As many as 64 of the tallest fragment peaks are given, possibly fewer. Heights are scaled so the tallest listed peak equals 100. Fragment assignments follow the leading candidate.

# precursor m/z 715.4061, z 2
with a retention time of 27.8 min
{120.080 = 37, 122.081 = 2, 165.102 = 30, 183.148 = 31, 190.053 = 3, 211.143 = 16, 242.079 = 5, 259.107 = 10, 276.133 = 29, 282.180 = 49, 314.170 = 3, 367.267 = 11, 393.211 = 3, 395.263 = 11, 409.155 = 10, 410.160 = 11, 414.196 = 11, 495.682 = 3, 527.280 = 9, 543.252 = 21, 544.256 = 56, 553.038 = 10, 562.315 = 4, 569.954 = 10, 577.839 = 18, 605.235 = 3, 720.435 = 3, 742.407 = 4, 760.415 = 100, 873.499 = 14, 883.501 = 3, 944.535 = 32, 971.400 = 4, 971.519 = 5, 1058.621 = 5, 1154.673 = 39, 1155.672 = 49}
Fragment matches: 562.315 y5 | 760.415 y7 +PT | 873.499 y8 +I | 944.535 y9 +A | 1154.673 y11 +PI | 577.839 y11 2+ | 276.133 b2 +FQ | 742.407 y7-H2O | 259.107 b2-NH3 | 183.148 PI-CO internal | 211.143 PI internal | 282.180 PIA internal | 395.263 PIAI internal | 414.196 PTSQ internal | 527.280 PTSQI internal | 120.080 imm F | 1155.672 y11 13C
Peptide candidates:
1) FQPIAIPTSQISK (high, 90%)
PTMs: none | Theoretical neutral mass: 1428.7977 Da | Precursor mass error: -0.0 ppm | Matched intensity: 70% | Bond coverage: 5 of 12 | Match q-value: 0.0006 | Source protein: PTHB1 N-terminus-containing protein (SS50377_12205, V6M3E6) | Precursor neutral mass: 1428.798 Da | Residues whose order the peaks leave open: F1-Q2, P3-I4, P7-T8, S9-K13

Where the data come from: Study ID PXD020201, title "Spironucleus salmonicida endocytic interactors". Origin (species): Spironucleus salmonicida. Experimental condition: extract: native anti-HA co-immunoprecipitation eluate. Enzyme used for proteolysis: trypsin. Run on Orbitrap Fusion Lumos.